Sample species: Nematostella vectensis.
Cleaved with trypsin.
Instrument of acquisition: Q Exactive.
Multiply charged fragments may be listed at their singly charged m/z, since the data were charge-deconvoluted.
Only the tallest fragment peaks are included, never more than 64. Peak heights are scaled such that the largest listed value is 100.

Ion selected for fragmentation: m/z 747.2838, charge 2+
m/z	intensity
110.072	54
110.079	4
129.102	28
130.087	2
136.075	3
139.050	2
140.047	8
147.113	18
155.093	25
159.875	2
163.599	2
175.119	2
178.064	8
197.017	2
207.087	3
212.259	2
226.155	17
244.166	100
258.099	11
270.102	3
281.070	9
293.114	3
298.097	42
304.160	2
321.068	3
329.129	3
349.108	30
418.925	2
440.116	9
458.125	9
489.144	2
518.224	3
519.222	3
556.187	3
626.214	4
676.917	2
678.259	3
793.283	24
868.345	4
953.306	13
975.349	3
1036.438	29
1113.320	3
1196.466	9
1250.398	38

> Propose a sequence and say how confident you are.
HC[Carbamidomethyl]C[Carbamidomethyl]PAGYEC[Carbamidomethyl]DPK
Probability: 99%

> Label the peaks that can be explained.
244.17,y2
110.07,Imm-H
298.10,b2
1250.40,b10
1036.44,y9
129.10,y1-H2O
147.11,y1
226.16,y2-H2O
440.12,b3-H2O
1196.47,y10
458.13,b3
626.21,b5
868.35,y7
321.07,int C[Carbamidomethyl]C[Carbamidomethyl]
270.10,a2
519.22,y4
329.13,int C[Carbamidomethyl]PA
975.35,b8
293.11,int YE
518.22,int PAGYE
136.08,Imm-Y
130.09,y1-NH3

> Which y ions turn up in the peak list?
y1, y2, y4, y7, y9 and y10.